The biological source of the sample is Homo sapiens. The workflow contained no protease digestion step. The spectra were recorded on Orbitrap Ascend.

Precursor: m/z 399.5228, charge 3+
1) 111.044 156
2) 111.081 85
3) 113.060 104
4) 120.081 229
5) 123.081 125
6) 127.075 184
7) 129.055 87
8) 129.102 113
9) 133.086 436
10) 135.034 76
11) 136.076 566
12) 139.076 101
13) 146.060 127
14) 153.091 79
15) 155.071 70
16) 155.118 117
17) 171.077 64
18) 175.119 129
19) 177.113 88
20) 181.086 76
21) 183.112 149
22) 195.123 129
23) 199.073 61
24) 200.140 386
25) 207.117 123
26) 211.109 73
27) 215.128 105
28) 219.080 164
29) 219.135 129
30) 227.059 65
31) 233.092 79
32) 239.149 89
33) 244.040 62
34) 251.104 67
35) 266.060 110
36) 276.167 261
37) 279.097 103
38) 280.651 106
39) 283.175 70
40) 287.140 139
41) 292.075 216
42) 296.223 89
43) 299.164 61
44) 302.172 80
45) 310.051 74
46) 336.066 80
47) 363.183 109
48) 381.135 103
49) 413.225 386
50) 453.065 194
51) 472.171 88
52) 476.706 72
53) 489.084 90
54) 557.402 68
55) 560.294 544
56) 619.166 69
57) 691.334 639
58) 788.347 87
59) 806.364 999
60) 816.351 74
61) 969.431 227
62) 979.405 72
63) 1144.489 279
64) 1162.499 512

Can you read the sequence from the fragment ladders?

The precursor's neutral mass is 1195.547 Da, given m/z 399.5228 and charge 3+.

In the y series, reading runs from the C-terminus and begins at water plus a proton (19.018):
y1 175.119: +156.101 = R
y2 276.167: +101.048 = T
y3 413.225: +137.058 = H
y4 560.294: +147.069 = F
y5 691.334: +131.040 = M
y6 806.364: +115.030 = D
y7 969.431: +163.067 = Y
Spacing between the final y ion and MH+: 227.12 = tentatively A + R, or L/I + N, or Q + V, order unknown

Result: [gap 227.12]YDMFHTR, incomplete where a mass is shown.

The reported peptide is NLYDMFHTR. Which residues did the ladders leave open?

227.12 = NL (calculated 227.127)
Calculated mass 1195.544 Da; observed 1195.547 Da.

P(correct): 0.99
What each peak is:
imm. F	120.08
imm. Y	136.08
y1	175.12
a2	200.14
y3++	207.12
b2-NH3	211.11
internal YD-CO	251.10
y2	276.17
internal YD	279.10
y4++	280.65
y3	413.23
y7-NH3++	476.71
y4	560.29
y5	691.33
y6-H2O	788.35
y6	806.36
y7	969.43